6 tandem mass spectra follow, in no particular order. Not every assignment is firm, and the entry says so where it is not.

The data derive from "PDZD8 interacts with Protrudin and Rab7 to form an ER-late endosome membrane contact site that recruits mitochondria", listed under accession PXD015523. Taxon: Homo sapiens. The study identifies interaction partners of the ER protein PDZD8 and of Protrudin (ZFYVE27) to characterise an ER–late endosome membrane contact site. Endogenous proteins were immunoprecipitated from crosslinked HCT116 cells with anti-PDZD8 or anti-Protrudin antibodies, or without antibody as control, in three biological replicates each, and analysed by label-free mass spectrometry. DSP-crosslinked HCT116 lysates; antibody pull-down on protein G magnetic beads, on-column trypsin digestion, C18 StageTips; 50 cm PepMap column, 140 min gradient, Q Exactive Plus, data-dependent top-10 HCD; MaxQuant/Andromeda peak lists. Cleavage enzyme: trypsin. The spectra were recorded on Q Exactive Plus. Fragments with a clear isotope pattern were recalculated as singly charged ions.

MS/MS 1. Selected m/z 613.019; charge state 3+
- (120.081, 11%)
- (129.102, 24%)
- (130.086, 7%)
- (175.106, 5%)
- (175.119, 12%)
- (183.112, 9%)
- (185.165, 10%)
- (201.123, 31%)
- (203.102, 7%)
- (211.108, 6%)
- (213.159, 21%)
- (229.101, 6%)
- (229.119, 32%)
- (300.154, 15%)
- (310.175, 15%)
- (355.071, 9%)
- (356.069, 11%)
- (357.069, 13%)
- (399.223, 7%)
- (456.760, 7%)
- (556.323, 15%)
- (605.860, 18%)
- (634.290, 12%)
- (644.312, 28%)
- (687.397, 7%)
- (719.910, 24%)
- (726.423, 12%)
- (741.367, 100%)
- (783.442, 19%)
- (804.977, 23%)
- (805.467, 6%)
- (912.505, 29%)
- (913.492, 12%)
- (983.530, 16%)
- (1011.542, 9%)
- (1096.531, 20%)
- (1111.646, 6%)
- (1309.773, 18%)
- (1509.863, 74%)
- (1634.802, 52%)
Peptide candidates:
1. EVVAEVVKAPQVVAEAAK (prob. 0.90)
Organism: Homo sapiens | Residues whose order the peaks leave open: E1-V2, K8-A9, P10-Q11, V12-K18
Matched peaks:
- y1-H2O, 129.102
- y1-NH3, 130.086
- a2, 201.123
- b2-H2O, 211.108
- b2, 229.119
- internal-VAE, 300.154
- b3-H2O, 310.175
- b4, 399.223
- y9 2+, 456.760
- y11 2+, 556.323
- y12 2+, 605.860
- y7, 687.397
- y14 2+, 719.910
- y16 2+, 804.977
- y9, 912.505
- y11, 1111.646
- y13, 1309.773
- y15, 1509.863

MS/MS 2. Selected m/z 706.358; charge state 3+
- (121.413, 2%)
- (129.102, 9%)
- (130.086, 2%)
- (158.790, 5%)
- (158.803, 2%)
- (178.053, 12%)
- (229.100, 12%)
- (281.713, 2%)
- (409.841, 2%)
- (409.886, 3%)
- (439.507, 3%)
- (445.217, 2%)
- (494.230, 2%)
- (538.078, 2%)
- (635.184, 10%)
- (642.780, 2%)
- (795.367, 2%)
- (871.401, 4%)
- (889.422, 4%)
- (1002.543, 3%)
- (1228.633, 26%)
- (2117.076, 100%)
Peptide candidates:
1. HYLAEAKKGETLSQEEQR (prob. 0.60)
Matched peaks:
- y7 2+, 445.217
- y7, 889.422
- b11, 1228.633

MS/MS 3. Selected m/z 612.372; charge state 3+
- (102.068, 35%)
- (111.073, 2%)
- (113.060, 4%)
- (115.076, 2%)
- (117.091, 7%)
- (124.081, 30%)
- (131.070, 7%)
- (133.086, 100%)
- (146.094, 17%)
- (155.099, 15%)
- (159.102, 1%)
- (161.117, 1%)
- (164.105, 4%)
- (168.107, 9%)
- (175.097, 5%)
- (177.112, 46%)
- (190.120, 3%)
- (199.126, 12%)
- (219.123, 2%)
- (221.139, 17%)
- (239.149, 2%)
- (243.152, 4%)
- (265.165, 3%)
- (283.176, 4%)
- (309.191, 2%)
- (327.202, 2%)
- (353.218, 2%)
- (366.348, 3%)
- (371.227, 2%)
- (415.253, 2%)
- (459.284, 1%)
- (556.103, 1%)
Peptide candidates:
1. GKPNFTRHPSLIKLVK (prob. 0.60)
Matched peaks:
- b3-H2O 2+, 133.086
- b3-H2O, 265.165
- b3, 283.176

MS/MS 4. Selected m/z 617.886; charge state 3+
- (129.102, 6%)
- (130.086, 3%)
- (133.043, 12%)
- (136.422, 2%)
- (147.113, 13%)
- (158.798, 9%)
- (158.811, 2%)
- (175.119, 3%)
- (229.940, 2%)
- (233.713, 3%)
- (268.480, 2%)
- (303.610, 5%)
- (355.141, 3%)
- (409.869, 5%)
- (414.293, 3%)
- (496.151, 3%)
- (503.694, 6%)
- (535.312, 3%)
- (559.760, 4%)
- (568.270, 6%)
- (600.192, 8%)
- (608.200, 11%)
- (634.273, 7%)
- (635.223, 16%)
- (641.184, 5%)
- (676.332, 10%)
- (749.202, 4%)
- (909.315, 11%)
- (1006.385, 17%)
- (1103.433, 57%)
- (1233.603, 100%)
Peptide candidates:
1. C[Carbamidomethyl]C[Carbamidomethyl]PGNC[Carbamidomethyl]PPC[Carbamidomethyl]DQNC[Carbamidomethyl]GR (prob. 0.90)
Organism: Homo sapiens | Residues whose order the peaks leave open: C1-C6, C9-D10, Q11-G14
Matched peaks:
- a1, 133.043
- y1, 175.119
- internal-C[Carbamidomethyl]PP, 355.141
- y8 2+, 503.694
- y5, 634.273
- b6, 749.202
- y7, 909.315
- y8, 1006.385
- y9, 1103.433

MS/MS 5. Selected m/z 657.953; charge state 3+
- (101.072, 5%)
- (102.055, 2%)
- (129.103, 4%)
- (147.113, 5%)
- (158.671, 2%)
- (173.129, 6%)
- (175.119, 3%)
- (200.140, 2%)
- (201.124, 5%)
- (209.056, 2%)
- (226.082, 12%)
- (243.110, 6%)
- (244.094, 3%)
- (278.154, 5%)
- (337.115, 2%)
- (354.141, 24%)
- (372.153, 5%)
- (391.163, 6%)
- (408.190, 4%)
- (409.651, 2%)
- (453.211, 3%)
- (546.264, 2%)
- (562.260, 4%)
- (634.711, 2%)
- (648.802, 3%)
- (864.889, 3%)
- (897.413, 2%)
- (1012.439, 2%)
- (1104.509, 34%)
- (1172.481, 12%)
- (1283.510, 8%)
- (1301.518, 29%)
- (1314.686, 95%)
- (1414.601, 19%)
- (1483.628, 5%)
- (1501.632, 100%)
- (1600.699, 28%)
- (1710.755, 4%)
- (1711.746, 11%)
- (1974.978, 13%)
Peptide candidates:
1. ENQVSIEC[Carbamidomethyl]DTTC[Carbamidomethyl]KEMK (prob. 0.99)
Organism: Homo sapiens | Residues whose order the peaks leave open: E1-N2, T10-E14
Matched peaks:
- immonium Q, 101.072
- a1, 102.055
- y1-H2O, 129.103
- y1, 147.113
- internal-SI-CO, 173.129
- internal-SI, 201.124
- b2-H2O, 226.082
- internal-NQ, 243.110
- b2, 244.094
- y2, 278.154
- b3-H2O, 354.141
- b3, 372.153
- b4-H2O, 453.211
- y14 2+, 864.889
- y7, 897.413
- y8, 1012.439
- y9, 1172.481
- y10-H2O, 1283.510
- y10, 1301.518
- y11, 1414.601
- y12-H2O, 1483.628
- y12, 1501.632
- y13, 1600.699
- y14-H2O, 1710.755
- y14-NH3, 1711.746

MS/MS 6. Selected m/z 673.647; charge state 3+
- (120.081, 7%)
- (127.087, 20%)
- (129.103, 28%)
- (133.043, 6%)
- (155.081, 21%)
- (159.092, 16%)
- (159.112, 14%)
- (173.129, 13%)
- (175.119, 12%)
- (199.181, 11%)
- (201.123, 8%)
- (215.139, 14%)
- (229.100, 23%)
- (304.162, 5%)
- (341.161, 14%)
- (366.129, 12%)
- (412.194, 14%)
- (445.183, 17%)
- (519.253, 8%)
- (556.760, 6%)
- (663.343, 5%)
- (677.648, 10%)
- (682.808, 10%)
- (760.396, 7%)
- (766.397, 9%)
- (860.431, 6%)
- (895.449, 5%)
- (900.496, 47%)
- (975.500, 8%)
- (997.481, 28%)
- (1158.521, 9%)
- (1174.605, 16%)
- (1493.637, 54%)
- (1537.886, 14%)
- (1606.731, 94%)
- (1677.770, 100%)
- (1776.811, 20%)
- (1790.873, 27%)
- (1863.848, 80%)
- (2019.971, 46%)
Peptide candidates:
1. ELSESQVHMM[Oxidation]AAAVADGTR (prob. 0.35)
2. ELSESQVHM[Oxidation]MAAAVADGTR (prob. 0.25)
Localization is not certain.
Matched peaks (top candidate):
- y1, 175.119
- a2, 215.139
- y5, 519.253
- y8, 760.396
- y17, 1776.811